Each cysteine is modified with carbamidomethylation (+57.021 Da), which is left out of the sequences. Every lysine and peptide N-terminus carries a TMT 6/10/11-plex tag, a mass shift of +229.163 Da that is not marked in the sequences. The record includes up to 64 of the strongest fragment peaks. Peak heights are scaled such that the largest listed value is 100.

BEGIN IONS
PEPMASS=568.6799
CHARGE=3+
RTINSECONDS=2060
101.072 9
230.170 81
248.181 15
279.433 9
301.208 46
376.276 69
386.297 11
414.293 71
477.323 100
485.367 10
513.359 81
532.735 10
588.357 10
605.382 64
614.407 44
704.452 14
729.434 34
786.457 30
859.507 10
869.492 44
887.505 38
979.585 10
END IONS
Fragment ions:
376.276: y1 +K
477.323: y2 +T
605.382: y3 +Q
704.452: y4 +V
301.208: b1 +A
414.293: b2 +L
513.359: b3 +V
614.407: b4 +T
729.434: b5 +N[+0.9840]
786.457: b6 +G
887.505: b7 +T
588.357: y3-17
869.492: b7-18
386.297: a2
485.367: a3
859.507: a7
101.072: immonium Q
230.170: intact tag
Best candidate: ALVTN[+0.9840]GTLVQTK - 99%
Formula: C70[13C]8H136N16[15N]2O23; Theoretical neutral mass: 1703.0235 Da; Share of listed intensity explained: 95%; Cleavages seen: 11 of 11; Observed mass: 1703.018 Da; Stretches of unproven order: none

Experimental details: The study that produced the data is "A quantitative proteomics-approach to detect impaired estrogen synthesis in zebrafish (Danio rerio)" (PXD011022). The sample was sourced from Danio rerio. Sample conditions: material: liver; time: 21 days exposure. Protein digestion was performed with trypsin. Instrument = Q Exactive.